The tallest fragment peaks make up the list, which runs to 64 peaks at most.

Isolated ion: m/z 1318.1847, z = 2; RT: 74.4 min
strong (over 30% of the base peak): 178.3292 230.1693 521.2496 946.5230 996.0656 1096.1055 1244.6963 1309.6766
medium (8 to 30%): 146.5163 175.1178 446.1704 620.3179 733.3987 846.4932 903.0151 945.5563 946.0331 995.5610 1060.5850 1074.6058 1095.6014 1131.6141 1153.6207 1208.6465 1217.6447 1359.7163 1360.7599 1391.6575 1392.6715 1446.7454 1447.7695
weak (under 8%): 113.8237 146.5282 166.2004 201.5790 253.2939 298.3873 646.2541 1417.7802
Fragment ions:
175.1178 y1
521.2496 y5
620.3179 y6
733.3987 y7
846.4932 y8
945.5563 y9
1074.6058 y10
1131.6141 y11
1244.6963 y12
1359.7163 y13
1446.7454 y14
946.0331 y16^2+
995.5610 y17^2+
1095.6014 y19^2+
446.1704 b4
646.2541 b6
1391.6575 b11
1208.6465 y21-17^2+
1309.6766 p-17^2+
230.1693 whole tag
996.0656 y17^2+ 13C
1392.6715 b11 13C
Best candidate: AMQDAEVSK(+229.16)SDIGEVILVGGMTR - 0.99
Monoisotopic mass: 2634.3560 Da
Error: -0.4 ppm
Organism: Homo sapiens
Order not fixed by the main ion series: A1-D4, A5-E6, S8-K9, G19-T22

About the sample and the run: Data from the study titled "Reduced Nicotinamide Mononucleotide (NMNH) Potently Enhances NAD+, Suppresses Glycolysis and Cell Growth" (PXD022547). This one is from Homo sapiens. Digestion: trypsin. Mass spectrometer: Orbitrap Fusion Lumos. Fragmentation method: HCD.